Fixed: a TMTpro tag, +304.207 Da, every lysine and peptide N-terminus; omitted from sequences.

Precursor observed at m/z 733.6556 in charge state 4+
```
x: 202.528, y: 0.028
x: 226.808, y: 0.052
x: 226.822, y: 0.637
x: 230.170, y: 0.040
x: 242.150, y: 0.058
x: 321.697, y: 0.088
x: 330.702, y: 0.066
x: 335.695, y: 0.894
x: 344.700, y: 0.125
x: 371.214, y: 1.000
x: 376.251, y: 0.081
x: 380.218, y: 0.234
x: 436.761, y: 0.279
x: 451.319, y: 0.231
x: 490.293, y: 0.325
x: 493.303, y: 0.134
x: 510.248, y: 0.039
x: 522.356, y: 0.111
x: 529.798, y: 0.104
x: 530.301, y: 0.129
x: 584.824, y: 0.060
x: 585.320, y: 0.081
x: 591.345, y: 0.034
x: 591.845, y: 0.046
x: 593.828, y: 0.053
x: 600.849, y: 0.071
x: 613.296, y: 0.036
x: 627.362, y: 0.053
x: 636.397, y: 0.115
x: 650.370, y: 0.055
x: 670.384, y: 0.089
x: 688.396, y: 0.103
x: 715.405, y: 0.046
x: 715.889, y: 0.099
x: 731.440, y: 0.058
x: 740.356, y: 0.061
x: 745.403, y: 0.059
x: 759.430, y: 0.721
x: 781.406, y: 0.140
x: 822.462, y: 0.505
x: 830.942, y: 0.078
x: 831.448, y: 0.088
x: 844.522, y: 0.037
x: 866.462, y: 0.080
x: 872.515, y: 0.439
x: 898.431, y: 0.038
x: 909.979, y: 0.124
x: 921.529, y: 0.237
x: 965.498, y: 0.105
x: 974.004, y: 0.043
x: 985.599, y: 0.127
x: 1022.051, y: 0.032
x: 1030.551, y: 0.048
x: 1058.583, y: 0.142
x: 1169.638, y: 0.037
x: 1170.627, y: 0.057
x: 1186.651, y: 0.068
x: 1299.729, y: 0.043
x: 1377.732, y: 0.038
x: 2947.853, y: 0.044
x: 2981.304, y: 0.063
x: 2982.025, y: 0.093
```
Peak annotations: 759.430 (b5) | 822.462 (y5) | 872.515 (b6) | 490.293 (b2) | 921.529 (y6) | 451.319 (y1) | 1058.583 (y7) | 781.406 (y11++) | 530.301 (y7++ iso1) | 985.599 (b7) | 909.979 (y14++) | 636.397 (y3) | 522.356 (y2) | 965.498 (y15-NH3++) | 529.798 (y7++) | 688.396 (b4) | 715.889 (y10++) | 670.384 (b4-H2O) | 831.448 (y12++ iso1) | 585.320 (y8-NH3++) | 376.251 (b1) | 866.462 (y13++) | 830.942 (y12++) | 1186.651 (y8) | 584.824 (y8-H2O++) | 731.440 (a5) | 242.150 (int LQ) | 650.370 (y9++) | 593.828 (y8++) | 1030.551 (y16++) | 974.004 (y15++) | 1299.729 (y9) | 510.248 (int MLQH) | 844.522 (a6)
Peptide matches:
  ANPTALLQSAVMMLQHVGENAK (99%)
Chemical formula: C115[13C]14H217N31[15N]4O37S2
Mass error: -1.2 ppm
Bond coverage: 19 of 21
Source protein: 3-isopropylmalate dehydrogenase (leuB, Q6MNJ0)
Residues: 271-292
Precursor neutral mass: 2930.593 Da

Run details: The sample under study is from Bdellovibrio bacteriovorus HD100. The sample: strain: HD100 and K-12 MG1655; material: cell pellet; genotype: wild type; medium: Ca/HEPES buffer. Peptides were generated by digestion with trypsin. The experiment used Orbitrap Fusion Lumos as its mass spectrometer.